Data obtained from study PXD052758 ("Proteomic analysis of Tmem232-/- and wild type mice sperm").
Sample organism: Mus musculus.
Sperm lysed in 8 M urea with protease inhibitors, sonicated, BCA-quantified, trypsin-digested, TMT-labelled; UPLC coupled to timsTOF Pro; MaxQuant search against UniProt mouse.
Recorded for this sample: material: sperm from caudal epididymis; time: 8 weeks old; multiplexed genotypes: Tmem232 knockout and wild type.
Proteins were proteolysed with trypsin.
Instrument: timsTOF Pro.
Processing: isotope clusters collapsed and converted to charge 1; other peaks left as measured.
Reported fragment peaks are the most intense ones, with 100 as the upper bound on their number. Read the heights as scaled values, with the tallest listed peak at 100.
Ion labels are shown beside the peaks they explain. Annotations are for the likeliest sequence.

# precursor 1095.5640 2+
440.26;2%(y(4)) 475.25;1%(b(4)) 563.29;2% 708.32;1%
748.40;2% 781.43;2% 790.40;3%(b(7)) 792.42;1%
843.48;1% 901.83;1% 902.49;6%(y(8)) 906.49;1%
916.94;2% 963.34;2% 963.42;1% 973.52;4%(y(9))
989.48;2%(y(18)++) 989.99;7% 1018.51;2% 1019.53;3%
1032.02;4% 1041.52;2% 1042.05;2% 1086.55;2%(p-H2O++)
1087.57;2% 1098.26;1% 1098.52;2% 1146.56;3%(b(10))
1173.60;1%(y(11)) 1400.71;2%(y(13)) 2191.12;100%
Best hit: IVFDSIDNLEAAPHDIGHVK (90%)
Molecular formula: C98H152N26O31
Calculated monoisotopic mass: 2189.1117 Da
Mass error: +0.8 ppm
Backbone bonds with an ion: 8 of 19
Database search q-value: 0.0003
Precursor neutral mass: 2189.113 Da